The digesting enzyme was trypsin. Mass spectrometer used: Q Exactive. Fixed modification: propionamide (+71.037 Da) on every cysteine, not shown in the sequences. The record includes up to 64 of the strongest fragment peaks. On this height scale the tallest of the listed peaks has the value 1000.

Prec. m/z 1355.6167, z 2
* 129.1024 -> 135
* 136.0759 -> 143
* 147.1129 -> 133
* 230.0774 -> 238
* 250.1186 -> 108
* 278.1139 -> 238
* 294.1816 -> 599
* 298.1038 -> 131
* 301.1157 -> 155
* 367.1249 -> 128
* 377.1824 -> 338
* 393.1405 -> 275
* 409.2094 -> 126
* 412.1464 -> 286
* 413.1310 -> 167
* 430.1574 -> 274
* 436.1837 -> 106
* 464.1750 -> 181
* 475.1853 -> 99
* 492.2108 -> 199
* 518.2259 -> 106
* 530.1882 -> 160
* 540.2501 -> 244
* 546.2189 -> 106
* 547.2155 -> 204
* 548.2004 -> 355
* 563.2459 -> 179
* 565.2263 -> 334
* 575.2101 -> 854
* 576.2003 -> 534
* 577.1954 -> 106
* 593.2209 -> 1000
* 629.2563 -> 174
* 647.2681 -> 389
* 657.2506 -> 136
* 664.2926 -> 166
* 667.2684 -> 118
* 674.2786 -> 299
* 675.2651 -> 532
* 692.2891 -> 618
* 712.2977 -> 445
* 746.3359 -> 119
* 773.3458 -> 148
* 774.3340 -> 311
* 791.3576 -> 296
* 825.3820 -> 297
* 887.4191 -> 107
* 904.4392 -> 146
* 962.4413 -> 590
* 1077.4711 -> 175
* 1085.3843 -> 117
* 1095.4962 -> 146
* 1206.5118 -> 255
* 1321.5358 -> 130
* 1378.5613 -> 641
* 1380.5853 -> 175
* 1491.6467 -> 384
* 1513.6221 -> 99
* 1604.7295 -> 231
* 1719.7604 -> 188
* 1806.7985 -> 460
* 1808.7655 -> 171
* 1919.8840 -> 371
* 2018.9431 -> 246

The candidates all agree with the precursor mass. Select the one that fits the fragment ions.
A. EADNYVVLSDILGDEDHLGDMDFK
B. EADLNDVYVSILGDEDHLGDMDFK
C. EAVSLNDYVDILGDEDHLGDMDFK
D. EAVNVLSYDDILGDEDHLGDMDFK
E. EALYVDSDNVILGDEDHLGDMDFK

The answer is A.

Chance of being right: 0.99
Ions assigned: y1 +K = 147.1129; y2 +F = 294.1816; y3 +D = 409.2094; y4 +M = 540.2501; y6 +GD = 712.2977; y7 +L = 825.3820; y8 +H = 962.4413; y9 +D = 1077.4711; y10 +E = 1206.5118; y11 +D = 1321.5358; y12 +G = 1378.5613; y13 +L = 1491.6467; y14 +I = 1604.7295; y15 +D = 1719.7604; y16 +S = 1806.7985; y17 +L = 1919.8840; y18 +V = 2018.9431; b4 = 430.1574; b5 +Y = 593.2209; b6 +V = 692.2891; b7 +V = 791.3576; b8 +L = 904.4392; y1-H2O = 129.1024; b3-H2O = 298.1038; b4-H2O = 412.1464; b4-NH3 = 413.1310; b5-H2O = 575.2101; b5-NH3 = 576.2003; b6-H2O = 674.2786; b6-NH3 = 675.2651; b7-H2O = 773.3458; b7-NH3 = 774.3340; b8-NH3 = 887.4191; a5 = 565.2263; a6 = 664.2926; internal DN = 230.0774; internal NY-CO = 250.1186; internal NY = 278.1139; internal ADN = 301.1157; internal NYV = 377.1824; internal DNY = 393.1405; internal ADNY = 464.1750; internal DNYV = 492.2108; immonium Y = 136.0759